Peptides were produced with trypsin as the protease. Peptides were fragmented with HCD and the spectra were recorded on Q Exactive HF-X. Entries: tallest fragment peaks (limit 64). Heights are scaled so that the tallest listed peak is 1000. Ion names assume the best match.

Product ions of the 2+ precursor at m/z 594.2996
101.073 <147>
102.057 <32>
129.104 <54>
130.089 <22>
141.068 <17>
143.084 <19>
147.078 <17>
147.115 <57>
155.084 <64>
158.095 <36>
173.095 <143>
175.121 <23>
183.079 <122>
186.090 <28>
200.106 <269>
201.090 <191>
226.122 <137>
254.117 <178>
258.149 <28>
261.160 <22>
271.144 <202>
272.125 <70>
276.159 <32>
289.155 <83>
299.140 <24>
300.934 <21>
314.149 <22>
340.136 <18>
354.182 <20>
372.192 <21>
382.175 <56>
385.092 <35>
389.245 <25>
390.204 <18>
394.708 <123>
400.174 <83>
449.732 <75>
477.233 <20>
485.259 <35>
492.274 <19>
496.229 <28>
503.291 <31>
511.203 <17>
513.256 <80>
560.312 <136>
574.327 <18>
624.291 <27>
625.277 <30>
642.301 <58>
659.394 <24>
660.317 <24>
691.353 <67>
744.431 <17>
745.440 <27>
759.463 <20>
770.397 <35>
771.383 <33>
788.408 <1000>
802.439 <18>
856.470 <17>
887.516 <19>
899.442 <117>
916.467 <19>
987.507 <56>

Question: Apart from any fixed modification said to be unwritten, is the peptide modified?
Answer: No, none.

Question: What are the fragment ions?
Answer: 147.115 -> y1 +K, 276.159 -> y2 +E, 389.245 -> y3 +I, 503.291 -> y4 +N, 560.312 -> y5 +G, 691.353 -> y6 +M, 788.408 -> y7 +P, 394.708 -> y7²⁺, 916.467 -> y8 +Q, 987.507 -> y9 +A, 201.090 -> b2 +EA, 272.125 -> b3 +A, 129.104 -> y1-H2O, 130.089 -> y1-NH3, 258.149 -> y2-H2O, 770.397 -> y7-H2O, 771.383 -> y7-NH3, 899.442 -> y8-NH3, 449.732 -> y8-H2O²⁺, 183.079 -> b2-H2O, 254.117 -> b3-H2O, 382.175 -> b4-H2O, 102.057 -> a1, 173.095 -> a2, 143.084 -> AA internal, 200.106 -> AQ internal, 226.122 -> QP internal, 271.144 -> AAQ internal, 513.256 -> PMGNI internal, 642.301 -> PMGNIE internal, 101.073 -> imm. Q

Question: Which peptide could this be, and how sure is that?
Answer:
1) EAAQPMGNIEK, 0.99
Another precursor seems to contribute: NAQQGLAIENK (2+, m/z 593.32): 186.090 -> b2, 261.160 -> y2, 314.149 -> b3, 390.204 -> y3, 574.327 -> y5, 744.431 -> y7